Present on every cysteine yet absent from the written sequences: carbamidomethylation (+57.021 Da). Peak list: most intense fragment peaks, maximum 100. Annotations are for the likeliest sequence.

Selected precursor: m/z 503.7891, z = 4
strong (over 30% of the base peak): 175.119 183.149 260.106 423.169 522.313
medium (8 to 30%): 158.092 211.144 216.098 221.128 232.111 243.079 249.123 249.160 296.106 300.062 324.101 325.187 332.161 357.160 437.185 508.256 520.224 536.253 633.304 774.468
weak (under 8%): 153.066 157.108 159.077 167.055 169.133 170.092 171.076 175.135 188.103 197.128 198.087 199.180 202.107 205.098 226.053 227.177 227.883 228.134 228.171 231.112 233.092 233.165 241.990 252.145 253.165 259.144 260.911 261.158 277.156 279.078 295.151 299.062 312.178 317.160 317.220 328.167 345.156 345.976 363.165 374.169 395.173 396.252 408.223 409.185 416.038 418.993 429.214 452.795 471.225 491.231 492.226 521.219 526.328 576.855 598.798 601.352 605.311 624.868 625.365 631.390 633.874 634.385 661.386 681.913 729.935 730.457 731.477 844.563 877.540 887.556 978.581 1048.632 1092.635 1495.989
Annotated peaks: 175.119 (y1 +R), 312.178 (y2 +H), 522.313 (y4 +PL), 396.252 (y6^2+ +LR), 452.795 (y7^2+ +L), 526.328 (y8^2+ +F), 576.855 (y9^2+ +T), 633.874 (y10^2+ +N), 260.106 (b2 +VC), 423.169 (b3 +Y), 536.253 (b4 +L), 633.304 (b5 +P), 157.108 (y1-H2O), 158.092 (y1-NH3), 295.151 (y2-NH3), 661.386 (y5-NH3), 774.468 (y6-NH3), 887.556 (y7-NH3), 624.868 (y10-H2O^2+), 625.365 (y10-NH3^2+), 729.935 (y12-H2O^2+), 232.111 (a2), 395.173 (a3), 508.256 (a4), 605.311 (a5), 183.149 (internal-LP-CO), 188.103 (internal-NT-CO), 198.087 (internal-NT-H2O), 199.180 (internal-LL-CO), 211.144 (internal-LP), 216.098 (internal-NT), 221.128 (internal-TF-CO), 227.177 (internal-LL), 228.134 (internal-LN), 231.112 (internal-TF-H2O), 233.165 (internal-FL-CO), 249.123 (internal-TF), 249.160 (internal-YL-CO), 261.158 (internal-FL), 277.156 (internal-YL), 296.106 (internal-CY-CO), 324.101 (internal-CY), 325.187 (internal-PLN), 345.156 (internal-NTF-H2O), 363.165 (internal-NTF), 437.185 (internal-CYL)
Rank 1: VCYLPLNTFLLRPLHR (0.99)
Modified residues: only the fixed ones
Chemical formula: C94H150N26O21S
Precursor mass error: +4.1 ppm
Explained intensity: 76%
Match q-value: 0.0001
Organism: Mus musculus
Order not fixed by the main ion series: V1-C2, L11-R12, P13-L14

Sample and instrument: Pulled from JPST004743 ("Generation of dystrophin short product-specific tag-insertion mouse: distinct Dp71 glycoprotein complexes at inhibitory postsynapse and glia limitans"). The sample under study is from Mus musculus. Cleaved with trypsin. How were the spectra acquired? On Q Exactive, using HCD.